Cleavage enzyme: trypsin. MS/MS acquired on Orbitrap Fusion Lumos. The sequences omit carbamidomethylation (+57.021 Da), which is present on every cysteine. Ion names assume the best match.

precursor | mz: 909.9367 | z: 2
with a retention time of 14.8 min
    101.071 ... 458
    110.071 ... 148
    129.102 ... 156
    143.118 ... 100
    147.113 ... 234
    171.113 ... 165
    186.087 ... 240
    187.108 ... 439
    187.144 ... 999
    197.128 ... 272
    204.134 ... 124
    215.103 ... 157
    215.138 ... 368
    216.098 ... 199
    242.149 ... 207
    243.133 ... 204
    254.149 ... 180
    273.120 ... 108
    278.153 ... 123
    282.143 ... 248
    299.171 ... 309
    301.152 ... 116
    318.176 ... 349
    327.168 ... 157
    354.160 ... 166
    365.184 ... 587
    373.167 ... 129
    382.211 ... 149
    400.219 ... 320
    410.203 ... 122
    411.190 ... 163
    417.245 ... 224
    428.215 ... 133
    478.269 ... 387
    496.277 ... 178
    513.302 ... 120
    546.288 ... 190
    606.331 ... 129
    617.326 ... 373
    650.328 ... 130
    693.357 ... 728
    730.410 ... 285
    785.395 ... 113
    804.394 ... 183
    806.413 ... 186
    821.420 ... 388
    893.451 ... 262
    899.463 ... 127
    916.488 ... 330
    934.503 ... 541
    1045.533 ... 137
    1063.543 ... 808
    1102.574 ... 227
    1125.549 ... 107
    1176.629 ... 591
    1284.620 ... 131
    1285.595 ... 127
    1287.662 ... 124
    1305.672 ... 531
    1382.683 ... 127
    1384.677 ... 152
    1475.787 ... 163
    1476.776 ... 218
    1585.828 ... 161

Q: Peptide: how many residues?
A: Its length is 16 residues.

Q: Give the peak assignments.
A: 147.113 [y1] | 204.134 [y2] | 318.176 [y3] | 417.245 [y4] | 546.288 [y5] | 617.326 [y6] | 730.410 [y7] | 916.488 [y8] | 1102.574 [y9] | 215.103 [b2] | 373.167 [b4] | 129.102 [y1-18] | 301.152 [y3-17] | 400.219 [y4-17] | 899.463 [y8-17] | 187.108 [a2] | 273.120 [int. TGN]

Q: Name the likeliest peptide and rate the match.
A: DVTGNTEWWLAEVNGK (confidence 99%)